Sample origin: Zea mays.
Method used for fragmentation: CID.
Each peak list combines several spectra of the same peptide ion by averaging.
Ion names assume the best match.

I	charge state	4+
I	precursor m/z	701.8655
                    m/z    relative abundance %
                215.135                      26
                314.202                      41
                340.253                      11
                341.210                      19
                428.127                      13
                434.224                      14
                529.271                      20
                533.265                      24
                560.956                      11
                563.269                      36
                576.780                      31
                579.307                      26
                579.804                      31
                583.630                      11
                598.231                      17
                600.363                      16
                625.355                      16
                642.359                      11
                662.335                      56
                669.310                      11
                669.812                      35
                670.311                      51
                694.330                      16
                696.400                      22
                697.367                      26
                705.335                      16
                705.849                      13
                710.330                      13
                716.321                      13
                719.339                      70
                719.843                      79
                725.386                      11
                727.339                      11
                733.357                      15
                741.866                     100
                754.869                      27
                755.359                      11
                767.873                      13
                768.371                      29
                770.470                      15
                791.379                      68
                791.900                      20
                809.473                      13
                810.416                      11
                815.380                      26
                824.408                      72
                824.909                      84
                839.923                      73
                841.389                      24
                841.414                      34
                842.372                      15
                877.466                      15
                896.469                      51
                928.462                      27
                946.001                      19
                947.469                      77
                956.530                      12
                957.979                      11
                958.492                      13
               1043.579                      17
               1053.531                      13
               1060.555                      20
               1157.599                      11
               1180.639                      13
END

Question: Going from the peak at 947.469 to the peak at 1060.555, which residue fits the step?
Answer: Delta = 113.086; match: leucine or isoleucine (L/I) (residue mass 113.084).

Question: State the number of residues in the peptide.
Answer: A total of 26 residues.

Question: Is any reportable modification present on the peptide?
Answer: Negative.

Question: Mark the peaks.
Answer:
434.224: y4
563.269: y5
662.335: y6
791.379: y7
947.469: y9
1060.555: y10
1157.599: y11
579.307: y11^2+
1180.639: y22^2+
669.812: b12^2+
719.339: b13^2+
767.873: b14^2+
824.408: b15^2+
957.979: b18^2+
725.386: y14-NH3^2+
710.330: b13-H2O^2+
815.380: b15-H2O^2+
697.367: parent-H2O^4+
579.804: y11^2+ iso1
670.311: b12^2+ iso1
719.843: b13^2+ iso1
824.909: b15^2+ iso1
958.492: b18^2+ iso1

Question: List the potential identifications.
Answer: DMTPAHRPIDFGVPIPIGVEVETSAR (confidence 0.99)

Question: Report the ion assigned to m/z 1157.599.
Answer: The ion y11 accounts for m/z 1157.599: the last 11 residues (PIGVEVETSAR), charge 1+.